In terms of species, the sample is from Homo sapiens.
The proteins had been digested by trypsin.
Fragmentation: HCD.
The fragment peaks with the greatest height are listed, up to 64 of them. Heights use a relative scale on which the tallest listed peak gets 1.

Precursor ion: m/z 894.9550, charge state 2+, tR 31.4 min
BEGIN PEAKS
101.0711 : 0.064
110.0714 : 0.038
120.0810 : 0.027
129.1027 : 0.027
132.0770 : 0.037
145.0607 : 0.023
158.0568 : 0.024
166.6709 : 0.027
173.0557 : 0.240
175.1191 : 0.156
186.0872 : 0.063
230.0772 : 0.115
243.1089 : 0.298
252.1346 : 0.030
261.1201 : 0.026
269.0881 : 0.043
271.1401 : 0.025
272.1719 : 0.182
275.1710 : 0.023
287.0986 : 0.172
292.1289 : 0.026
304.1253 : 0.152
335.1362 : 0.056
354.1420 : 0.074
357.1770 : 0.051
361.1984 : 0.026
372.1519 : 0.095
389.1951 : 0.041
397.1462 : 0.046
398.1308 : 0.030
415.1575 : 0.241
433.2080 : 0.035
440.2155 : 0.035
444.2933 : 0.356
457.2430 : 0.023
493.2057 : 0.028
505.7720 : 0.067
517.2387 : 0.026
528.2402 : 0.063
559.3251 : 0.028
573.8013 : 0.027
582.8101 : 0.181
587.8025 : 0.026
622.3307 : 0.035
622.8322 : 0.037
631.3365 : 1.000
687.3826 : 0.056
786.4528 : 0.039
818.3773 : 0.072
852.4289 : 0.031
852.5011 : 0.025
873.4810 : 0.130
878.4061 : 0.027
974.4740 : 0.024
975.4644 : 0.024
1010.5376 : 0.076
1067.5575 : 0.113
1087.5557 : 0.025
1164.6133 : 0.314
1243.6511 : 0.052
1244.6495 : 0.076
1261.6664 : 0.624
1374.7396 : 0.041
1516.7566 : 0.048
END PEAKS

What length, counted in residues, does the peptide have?
It contains 17 residues.

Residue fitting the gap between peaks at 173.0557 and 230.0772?
Here the gap is 57.0215, a match for glycine (G) with its residue mass of 57.0215.

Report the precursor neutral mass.
Neutral mass: 1787.895 Da; formula: (m/z − 1.00728) × 2.

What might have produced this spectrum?
[+43.0058]-EGGQLPPGHSVQDGVLR (prob. 99%)

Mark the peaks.
101.07 Imm-Q | 110.07 Imm-H | 145.06 a1 | 173.06 b1 | 175.12 y1 | 186.09 internal GQ | 230.08 b2 | 243.11 internal GGQ | 252.13 internal PPG | 269.09 b3-H2O | 287.10 b3 | 389.20 internal PPGH | 397.15 b4-H2O | 398.13 b4-NH3 | 415.16 b4 | 444.29 y4 | 505.77 y9++ | 528.24 b5 | 559.33 y5 | 573.80 y11-H2O++ | 582.81 y11++ | 622.33 y12-H2O++ | 622.83 y12-H2O++ 13C | 631.34 y12++ | 687.38 y6 | 786.45 y7 | 873.48 y8 | 1010.54 y9 | 1067.56 y10 | 1164.61 y11 | 1243.65 y12-H2O | 1244.65 y12-NH3 | 1261.67 y12 | 1374.74 y13

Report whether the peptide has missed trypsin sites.
It has none.